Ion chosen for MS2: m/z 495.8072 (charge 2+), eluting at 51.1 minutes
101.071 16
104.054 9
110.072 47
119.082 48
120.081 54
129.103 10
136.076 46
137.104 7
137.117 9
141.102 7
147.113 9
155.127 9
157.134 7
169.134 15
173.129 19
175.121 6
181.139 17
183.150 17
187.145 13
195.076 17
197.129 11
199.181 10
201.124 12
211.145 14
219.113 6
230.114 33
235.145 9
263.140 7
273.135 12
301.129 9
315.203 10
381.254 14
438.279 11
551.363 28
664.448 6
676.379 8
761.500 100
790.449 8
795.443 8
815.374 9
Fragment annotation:
imm(Q) 101.071
y1 181.139
b2 230.114
y3 381.254
y4 438.279
y5 551.363
y6 664.448
y7 761.500
Sequence: TQPLLGSIR[+6.0201] 99%
Modified residues: a heavy SILAC label on R9 | Molecular formula: C37[13C]6H77N13O13 | Monoisotopic mass: 989.5965 Da | Error: +3.4 ppm | Matched intensity: 32% | Cleavages seen: 6 of 8 | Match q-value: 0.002 | Protein: Disintegrin and metalloproteinase domain-containing protein 15 (ADAM15, Q13444) | Species: Homo sapiens | Measured neutral mass: 989.600 Da

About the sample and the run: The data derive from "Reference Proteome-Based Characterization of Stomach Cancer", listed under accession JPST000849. Derived from Homo sapiens. Sample details: strain: SNU-16; material: cells; health: stomach cancer; fraction: fraction 6. Protein cleavage by trypsin. Mass spectrometer: Q Exactive. Fragmentation method: HCD.